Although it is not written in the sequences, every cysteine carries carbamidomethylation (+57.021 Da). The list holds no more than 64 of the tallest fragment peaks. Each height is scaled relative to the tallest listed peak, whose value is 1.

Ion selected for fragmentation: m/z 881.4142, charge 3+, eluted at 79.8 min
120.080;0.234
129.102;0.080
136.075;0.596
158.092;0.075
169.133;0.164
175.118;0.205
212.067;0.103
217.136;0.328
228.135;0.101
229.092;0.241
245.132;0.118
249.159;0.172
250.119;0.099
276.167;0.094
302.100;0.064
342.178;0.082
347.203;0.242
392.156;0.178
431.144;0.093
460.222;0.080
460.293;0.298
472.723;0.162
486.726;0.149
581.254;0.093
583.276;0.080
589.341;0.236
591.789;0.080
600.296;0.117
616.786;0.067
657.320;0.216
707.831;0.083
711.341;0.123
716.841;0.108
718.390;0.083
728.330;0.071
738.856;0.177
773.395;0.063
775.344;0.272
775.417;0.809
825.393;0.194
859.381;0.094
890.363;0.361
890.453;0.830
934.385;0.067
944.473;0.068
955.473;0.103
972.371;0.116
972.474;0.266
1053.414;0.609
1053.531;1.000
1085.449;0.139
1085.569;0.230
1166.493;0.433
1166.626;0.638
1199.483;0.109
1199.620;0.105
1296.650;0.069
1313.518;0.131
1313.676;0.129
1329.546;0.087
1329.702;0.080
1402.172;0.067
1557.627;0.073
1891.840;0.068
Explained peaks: 175.118: y1, 276.167: y2, 347.203: y3, 460.293: y4, 589.341: y5, 718.390: y6, 775.417: y7, 245.132: b2, 583.276: b6, 711.341: b8, 486.726: b10++, 600.296: b12++, 657.320: b13++, 738.856: b14++, 158.092: y1-NH3, 217.136: a2, 302.100: int(DGE), 342.178: int(LNN), 431.144: int(DGEE), 120.080: Imm-F, 136.075: Imm-Y
Interpretation: LMGSGHGANFLNNYLYDGEEIATR [probable]
Chemical formula: C115H172N32O38S | Calculated monoisotopic mass: 2641.2231 Da | Mass error: -0.9 ppm | Matched intensity: 35% | Source protein: Bile salt-activated lipase (CEL, P19835) | Protein positions: 130-153 | Protein's organism: Homo sapiens | Measured neutral mass: 2641.221 Da | Stretches of unproven order: L1-M2, G3-H6, G7-A8, N9-F10, L11-N12, L15-D17

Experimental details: The sample was obtained from Homo sapiens. Sample details: clinical group: histologically normal; time: adult; material: pancreas; extract: SDS-PAGE gel protein fractionation; method: gel fractionation, LTQ Orbitrap Elite; fraction: 08. Dissociation method: HCD.